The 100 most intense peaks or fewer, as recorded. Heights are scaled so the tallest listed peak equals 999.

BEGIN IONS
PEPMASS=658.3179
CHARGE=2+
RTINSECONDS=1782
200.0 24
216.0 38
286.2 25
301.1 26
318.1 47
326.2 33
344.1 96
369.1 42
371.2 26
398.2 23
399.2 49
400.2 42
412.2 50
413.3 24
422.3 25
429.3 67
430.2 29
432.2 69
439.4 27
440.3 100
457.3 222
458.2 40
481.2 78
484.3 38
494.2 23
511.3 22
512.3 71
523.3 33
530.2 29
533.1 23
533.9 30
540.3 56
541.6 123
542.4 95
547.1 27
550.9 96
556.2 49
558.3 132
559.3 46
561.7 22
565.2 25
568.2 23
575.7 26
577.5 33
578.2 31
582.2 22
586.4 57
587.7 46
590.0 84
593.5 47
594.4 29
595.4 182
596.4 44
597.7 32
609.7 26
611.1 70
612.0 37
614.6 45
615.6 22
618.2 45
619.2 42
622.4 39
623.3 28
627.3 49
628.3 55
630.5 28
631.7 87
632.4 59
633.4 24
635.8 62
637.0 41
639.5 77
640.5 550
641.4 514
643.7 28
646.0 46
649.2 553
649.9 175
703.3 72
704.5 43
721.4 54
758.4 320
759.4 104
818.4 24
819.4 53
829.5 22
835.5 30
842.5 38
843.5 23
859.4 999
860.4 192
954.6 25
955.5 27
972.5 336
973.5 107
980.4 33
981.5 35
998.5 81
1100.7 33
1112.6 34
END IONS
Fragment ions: 859.4 (y7); 649.2 (parent-H2O++); 972.5 (y8); 758.4 (y6); 457.3 (b5); 860.4 (y7 13C); 595.4 (y5); 558.3 (b6); 973.5 (y8 13C); 759.4 (y6 13C); 440.3 (b5-NH3); 550.9 (y9++); 344.1 (b4); 998.5 (b9); 481.2 (y4); 703.3 (b7-H2O); 429.3 (a5); 540.3 (b6-H2O); 721.4 (b7); 318.1 (y3); 559.3 (b6 13C); 596.4 (y5 13C); 458.2 (b5 13C); 216.0 (b3); 981.5 (b9-NH3); 1112.6 (b10); 326.2 (b4-H2O); 835.5 (b8); 955.5 (y8-NH3); 301.1 (y3-NH3); 954.6 (y8-H2O); 818.4 (b8-NH3)
Interpretation: SGAQITYNYNGK (0.99)
Mods: none
Theoretical neutral mass: 1314.6204 Da
Precursor error: +0.6 ppm
Backbone bonds with an ion: 8 of 11
Protein's organism: Butyrivibrio fibrisolvens
Residues the ladder does not order: S1-A3, G11-K12

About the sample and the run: Recorded for this sample: medium: YCFA medium. Enzyme: trypsin. For these spectra the fragmentation method was CID. MS2 resolution: low (0.5 m/z tolerance).